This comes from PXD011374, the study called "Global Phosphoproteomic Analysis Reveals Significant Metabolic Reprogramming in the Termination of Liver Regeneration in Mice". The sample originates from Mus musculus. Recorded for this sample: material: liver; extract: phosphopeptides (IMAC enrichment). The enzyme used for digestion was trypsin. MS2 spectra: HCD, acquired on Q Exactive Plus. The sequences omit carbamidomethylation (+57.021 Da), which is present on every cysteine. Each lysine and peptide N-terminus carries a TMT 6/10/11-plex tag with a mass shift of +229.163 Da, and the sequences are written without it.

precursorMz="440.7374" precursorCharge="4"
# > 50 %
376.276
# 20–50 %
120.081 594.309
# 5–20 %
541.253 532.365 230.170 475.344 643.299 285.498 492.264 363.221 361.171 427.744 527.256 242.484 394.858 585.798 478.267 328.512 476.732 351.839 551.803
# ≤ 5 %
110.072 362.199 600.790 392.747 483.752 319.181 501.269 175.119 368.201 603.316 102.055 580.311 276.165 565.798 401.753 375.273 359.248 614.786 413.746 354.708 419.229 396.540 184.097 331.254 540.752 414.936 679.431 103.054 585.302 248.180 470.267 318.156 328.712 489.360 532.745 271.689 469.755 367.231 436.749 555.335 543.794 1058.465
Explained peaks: {"102.055": "immonium E", "120.081": "immonium F", "230.170": "cleaved tag", "271.689": "b2(2+)", "318.156": "b5(3+)", "328.712": "b3(2+)", "359.248": "y1-NH3", "361.171": "b6(3+)", "363.221": "b4-H3PO4(2+)", "376.276": "y1", "427.744": "b5-H3PO4(2+)", "475.344": "y2", "476.732": "b5(2+)", "492.264": "b6-H3PO4(2+)", "532.365": "y3", "532.745": "b6-NH3(2+)", "541.253": "b6(2+)", "565.798": "b7-H3PO4(2+)", "594.309": "b8-H3PO4(2+)", "614.786": "b7(2+)", "643.299": "b8(2+)", "679.431": "y4"}
Peptide candidates:
1. RRNS[Phospho]EEFGVK, probability 99%
Molecular formula: C67[13C]8H125N20[15N]2O24P; Calculated monoisotopic mass: 1758.9184 Da; Bond coverage: 7 of 9; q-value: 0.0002; Precursor neutral mass: 1758.920 Da; Residues the ladder does not order: R1-R2, S4-E5